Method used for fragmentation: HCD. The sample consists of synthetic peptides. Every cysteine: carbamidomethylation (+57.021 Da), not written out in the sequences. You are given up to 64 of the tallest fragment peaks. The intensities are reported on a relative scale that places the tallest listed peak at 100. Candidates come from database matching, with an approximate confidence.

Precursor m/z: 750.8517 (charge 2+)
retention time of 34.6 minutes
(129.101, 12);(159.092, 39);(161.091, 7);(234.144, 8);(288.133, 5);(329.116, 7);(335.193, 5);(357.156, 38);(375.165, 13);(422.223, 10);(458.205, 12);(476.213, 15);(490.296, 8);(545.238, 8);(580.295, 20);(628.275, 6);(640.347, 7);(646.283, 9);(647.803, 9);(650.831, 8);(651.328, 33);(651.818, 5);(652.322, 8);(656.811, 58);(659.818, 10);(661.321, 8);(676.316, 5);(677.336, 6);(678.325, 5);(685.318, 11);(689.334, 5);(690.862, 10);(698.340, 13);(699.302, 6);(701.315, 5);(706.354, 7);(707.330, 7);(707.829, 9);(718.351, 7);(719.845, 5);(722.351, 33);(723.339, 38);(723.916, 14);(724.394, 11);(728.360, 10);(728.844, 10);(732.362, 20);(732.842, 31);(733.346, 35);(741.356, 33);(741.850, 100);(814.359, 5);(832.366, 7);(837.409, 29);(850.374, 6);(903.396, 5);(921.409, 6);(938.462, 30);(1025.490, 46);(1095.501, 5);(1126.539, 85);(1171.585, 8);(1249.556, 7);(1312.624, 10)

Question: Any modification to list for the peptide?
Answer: No, none.

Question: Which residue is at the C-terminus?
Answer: That is serine (S).

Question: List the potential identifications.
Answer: STWTSTWAGTSTKS
Confidence: 99%

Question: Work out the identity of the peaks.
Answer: y2 (234.144), y3 (335.193), y4 (422.223), y6 (580.295), y7 (651.328), y8 (837.409), y9 (938.462), y10 (1025.490), y11 (1126.539), y12 (1312.624), y12++ (656.811), y13++ (707.330), b3 (375.165), b4 (476.213), b7 (850.374), b8 (921.409), b13++ (698.340), y12-H2O++ (647.803), b3-H2O (357.156), b4-H2O (458.205), b5-H2O (545.238), b6-H2O (646.283), b7-H2O (832.366), b8-H2O (903.396), b12-H2O (1249.556), b13-H2O++ (689.334), a2 (161.091), prec-H2O++ (741.850), int TW (288.133), immonium W (159.092), y13++ M+1 (707.829)